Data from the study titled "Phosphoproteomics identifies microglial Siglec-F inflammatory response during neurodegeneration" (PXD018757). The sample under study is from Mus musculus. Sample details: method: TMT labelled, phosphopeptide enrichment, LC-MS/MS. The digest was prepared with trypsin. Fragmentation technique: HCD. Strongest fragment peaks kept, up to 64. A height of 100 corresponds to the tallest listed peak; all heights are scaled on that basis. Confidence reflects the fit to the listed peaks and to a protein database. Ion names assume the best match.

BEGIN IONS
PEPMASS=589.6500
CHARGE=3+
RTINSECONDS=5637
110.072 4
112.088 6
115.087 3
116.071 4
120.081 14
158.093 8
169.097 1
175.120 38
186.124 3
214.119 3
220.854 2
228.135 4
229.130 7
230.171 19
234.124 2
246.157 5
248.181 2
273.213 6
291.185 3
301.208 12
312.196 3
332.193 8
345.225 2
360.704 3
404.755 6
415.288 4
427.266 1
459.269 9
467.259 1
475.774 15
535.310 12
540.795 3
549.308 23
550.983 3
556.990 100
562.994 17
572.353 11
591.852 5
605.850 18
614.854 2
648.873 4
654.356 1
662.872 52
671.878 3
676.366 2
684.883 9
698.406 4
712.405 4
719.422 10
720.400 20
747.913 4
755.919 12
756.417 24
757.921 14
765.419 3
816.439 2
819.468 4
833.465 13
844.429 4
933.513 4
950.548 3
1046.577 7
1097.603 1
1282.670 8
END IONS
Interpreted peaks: Imm-R-NH3 112.09 | Imm-F 120.08 | y1-NH3 158.09 | y1 175.12 | int VN-CO 186.12 | int VN 214.12 | int LN 228.14 | y2-NH3 229.13 | intact tag 230.17 | y2 246.16 | a1 273.21 | b1 301.21 | b4-H3PO4(2+) 312.20 | y3 345.23 | y4 459.27 | b8-H3PO4(2+) 475.77 | b9-H3PO4(2+) 549.31 | precursor-H3PO4(3+) 556.99 | y5 572.35 | b10-H3PO4(2+) 605.85 | b11-H3PO4(2+) 662.87 | y13-H3PO4(2+) 684.88 | b12-H3PO4(2+) 712.41 | y6 719.42 | y7-NH3 816.44 | y7 833.47 | b8-H3PO4 950.55 | y10 1046.58 | b9-H3PO4 1097.60
ID: (+229.16)-APS(+79.97)RGGVNFLNVAR (99%)
Mods: a TMT 6/10/11-plex tag on the N-terminus and phosphorylation on S3
Monoisotopic mass: 1765.9192 Da
Precursor mass error: +5.1 ppm
Matched intensity: 67%
Bonds covered: 9 of 13
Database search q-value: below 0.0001
Organism: Mus musculus
Observed mass: 1765.928 Da
Order not fixed by the main ion series: P2-R4, G5-V7